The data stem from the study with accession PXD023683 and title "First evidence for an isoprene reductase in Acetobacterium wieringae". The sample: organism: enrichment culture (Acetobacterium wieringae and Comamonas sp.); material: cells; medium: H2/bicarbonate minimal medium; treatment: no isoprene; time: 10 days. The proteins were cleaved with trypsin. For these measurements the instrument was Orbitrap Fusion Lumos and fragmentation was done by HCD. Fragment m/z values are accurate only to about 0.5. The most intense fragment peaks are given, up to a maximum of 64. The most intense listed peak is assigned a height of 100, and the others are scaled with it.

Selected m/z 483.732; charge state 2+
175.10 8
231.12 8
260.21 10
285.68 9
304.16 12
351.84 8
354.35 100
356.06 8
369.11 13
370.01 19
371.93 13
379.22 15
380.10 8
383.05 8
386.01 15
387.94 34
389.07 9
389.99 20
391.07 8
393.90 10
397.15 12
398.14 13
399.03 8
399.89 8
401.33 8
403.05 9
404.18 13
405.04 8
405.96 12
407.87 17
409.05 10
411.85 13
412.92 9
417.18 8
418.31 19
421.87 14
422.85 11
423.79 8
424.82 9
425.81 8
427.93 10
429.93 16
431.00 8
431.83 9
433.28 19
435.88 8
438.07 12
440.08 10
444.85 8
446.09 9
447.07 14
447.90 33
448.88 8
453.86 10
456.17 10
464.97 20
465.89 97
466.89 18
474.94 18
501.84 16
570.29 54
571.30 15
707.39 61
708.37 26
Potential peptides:
1. MKHHEER	99%
Mods: none; Backbone bonds with an ion: 5 of 6; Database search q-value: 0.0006; Measured neutral mass: 965.449 Da
Fragment assignments: 175.10 (y(1)+), 304.16 (y(2)+), 433.28 (y(3)+), 570.29 (y(4)+), 707.39 (y(5)+), 354.35 (y(5)++), 260.21 (b(2)+), 397.15 (b(3)+), 379.22 (b(3)-H2O+), 474.94 (precursor-H2O++), 571.30 (y(4)+ 13C), 708.37 (y(5)+ 13C)